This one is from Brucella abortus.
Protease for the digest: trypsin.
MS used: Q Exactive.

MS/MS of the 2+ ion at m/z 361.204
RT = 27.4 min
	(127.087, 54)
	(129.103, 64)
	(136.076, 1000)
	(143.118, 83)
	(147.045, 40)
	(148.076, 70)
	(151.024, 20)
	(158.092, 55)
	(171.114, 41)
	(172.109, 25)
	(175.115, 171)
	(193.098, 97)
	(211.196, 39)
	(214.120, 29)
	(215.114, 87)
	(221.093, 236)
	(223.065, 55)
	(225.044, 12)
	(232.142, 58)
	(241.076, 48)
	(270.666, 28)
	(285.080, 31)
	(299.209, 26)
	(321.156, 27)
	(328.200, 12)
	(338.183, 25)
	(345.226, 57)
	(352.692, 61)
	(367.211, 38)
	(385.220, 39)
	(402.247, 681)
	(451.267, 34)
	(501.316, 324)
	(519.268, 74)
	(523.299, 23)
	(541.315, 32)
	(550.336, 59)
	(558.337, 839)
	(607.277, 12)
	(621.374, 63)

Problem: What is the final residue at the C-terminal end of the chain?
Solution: Arginine [R].

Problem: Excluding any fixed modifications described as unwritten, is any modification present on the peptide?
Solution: Nope.

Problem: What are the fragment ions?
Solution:
y2 +GR: 232.142
y3 +I: 345.226
y4 +G: 402.247
y5 +V: 501.316
y6 +G: 558.337
b2 +YG: 221.093
y1-NH3: 158.092
y2-NH3: 215.114
y3-NH3: 328.200
y4-NH3: 385.220
y6-NH3: 541.315
a2: 193.098
precursor-NH3(2+): 352.692
internal GI-CO: 143.118
internal GI: 171.114
internal GVG: 214.120
Y immonium: 136.076

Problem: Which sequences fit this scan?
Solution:
- YGVGIGR - 99%

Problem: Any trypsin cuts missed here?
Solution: Missed sites: 0.

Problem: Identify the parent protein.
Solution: L,D-TPase catalytic domain-containing protein (BruAb1_0586, Q57EH0), residues 122 to 128.

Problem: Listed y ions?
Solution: y2, y3, y4, y5 and y6.

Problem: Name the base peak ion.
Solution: The peak at m/z 136.076 belongs to Y immonium, i.e. the immonium ion of tyrosine.